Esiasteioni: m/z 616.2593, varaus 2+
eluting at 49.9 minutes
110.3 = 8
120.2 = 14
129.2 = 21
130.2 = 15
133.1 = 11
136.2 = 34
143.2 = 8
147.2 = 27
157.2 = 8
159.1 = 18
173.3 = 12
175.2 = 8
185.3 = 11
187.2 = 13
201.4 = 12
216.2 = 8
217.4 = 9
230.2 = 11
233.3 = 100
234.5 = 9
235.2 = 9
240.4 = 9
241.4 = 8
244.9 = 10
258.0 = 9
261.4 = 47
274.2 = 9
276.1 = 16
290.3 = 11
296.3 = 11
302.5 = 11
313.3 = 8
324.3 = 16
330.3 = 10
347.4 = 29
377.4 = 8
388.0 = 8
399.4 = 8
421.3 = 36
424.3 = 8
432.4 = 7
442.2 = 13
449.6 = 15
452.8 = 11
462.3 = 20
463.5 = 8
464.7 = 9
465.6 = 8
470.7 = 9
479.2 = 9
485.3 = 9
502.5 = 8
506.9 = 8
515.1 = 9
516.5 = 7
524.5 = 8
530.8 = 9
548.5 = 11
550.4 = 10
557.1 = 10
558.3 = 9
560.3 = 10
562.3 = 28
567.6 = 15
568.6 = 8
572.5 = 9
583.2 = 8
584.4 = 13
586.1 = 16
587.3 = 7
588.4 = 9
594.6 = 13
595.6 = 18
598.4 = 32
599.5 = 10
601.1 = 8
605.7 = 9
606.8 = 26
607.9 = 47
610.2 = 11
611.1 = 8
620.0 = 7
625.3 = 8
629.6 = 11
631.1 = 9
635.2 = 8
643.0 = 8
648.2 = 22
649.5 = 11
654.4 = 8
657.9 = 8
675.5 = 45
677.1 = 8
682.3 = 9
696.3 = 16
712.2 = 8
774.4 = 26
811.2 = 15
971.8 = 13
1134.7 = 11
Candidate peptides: {"PYC(cam)YWDAEK": "99%"}
Mods: carbamidomethylation on C3
Elemental formula: C57H74N12O17S
Error: +2.0 ppm
Interpreted peaks:
129.2	y1-H2O
136.2	imm Y
147.2	y1
159.1	imm W
233.3	a2
261.4	b2
276.1	y2
347.4	y3
421.3	b3
462.3	y4
463.5	y4 iso1
584.4	b4
648.2	y5
1134.7	y8

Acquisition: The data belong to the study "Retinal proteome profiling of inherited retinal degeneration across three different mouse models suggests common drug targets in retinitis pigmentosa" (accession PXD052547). Source species: Mus musculus. Sample details: material: retina; genotype: RhoP23H/WT heterozygous; health: retinitis pigmentosa model (autosomal dominant). The proteins underwent trypsin digestion. The peptide ions were fragmented by HCD; the mass spectrometer was Orbitrap Fusion Lumos. MS2 resolution: low (0.5 m/z tolerance).